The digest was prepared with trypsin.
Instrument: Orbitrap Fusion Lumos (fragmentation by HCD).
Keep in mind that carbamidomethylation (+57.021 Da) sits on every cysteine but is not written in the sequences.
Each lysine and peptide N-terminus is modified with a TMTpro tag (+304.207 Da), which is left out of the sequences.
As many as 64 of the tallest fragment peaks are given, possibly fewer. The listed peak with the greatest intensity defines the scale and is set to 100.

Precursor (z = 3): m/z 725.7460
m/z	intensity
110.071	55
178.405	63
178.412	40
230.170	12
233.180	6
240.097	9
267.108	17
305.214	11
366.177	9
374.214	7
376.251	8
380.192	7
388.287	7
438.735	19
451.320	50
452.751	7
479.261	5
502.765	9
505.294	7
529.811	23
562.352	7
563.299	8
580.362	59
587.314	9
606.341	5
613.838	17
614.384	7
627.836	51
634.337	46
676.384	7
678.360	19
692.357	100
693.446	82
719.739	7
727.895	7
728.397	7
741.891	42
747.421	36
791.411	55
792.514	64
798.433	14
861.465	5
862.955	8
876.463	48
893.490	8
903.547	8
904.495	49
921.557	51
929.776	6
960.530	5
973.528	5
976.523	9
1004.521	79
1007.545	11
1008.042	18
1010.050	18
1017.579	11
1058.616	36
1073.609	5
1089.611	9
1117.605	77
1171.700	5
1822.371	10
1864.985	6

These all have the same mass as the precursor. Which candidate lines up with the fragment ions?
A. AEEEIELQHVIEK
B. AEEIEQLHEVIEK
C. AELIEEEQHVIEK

Best fit: B
Matched b and y ions per candidate: 12 for A, 20 for B and 10 for C.

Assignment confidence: confident
Ions assigned: 110.071 is Imm-H | 267.108 is internal HE | 305.214 is tag ion | 366.177 is internal HEV | 376.251 is b1 | 380.192 is internal LHE | 451.320 is y1 | 479.261 is internal LHEV | 505.294 is b2 | 529.811 is y6(2+) | 562.352 is y2-H2O | 580.362 is y2 | 606.341 is a3 | 627.836 is b8(2+) | 634.337 is b3 | 692.357 is b9(2+) | 693.446 is y3 | 719.739 is precursor-H2O(3+) | 741.891 is b10(2+) | 747.421 is b4 | 792.514 is y4 | 798.433 is b11(2+) | 862.955 is b12(2+) | 876.463 is b5 | 903.547 is y5-H2O | 921.557 is y5 | 976.523 is a6 | 1004.521 is b6 | 1058.616 is y6 | 1089.611 is a7 | 1117.605 is b7 | 1171.700 is y7